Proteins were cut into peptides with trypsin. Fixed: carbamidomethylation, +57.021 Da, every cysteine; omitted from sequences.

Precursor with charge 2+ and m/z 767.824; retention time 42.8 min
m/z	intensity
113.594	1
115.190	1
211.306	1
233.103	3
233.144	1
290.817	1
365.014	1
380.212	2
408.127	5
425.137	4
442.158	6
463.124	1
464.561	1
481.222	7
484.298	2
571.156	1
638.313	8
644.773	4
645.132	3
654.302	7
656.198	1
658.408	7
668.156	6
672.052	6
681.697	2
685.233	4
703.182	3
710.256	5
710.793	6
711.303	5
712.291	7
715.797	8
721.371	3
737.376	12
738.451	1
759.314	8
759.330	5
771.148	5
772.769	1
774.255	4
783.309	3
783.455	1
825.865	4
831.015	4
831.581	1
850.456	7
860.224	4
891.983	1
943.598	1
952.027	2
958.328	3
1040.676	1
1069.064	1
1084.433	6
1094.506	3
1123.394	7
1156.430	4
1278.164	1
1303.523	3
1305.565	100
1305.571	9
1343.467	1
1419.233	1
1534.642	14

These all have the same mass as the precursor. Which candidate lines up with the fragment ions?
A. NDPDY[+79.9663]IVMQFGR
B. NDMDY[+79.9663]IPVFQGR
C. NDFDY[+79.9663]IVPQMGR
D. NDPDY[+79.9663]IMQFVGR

A
In terms of matched b and y ions, the counts are 8 for A, 3 for B, 3 for C and 6 for D.

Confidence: 99%
Assignments: {"b4-17": 425.137, "b4": 442.158, "y5": 638.313, "y10-17^2+": 644.773, "b5-17": 668.156, "y11^2+": 710.793, "y6": 737.376, "precursor-17^2+": 759.314, "y7": 850.456, "b9": 1156.430, "b10": 1303.523, "y10": 1305.571, "precursor": 1534.642}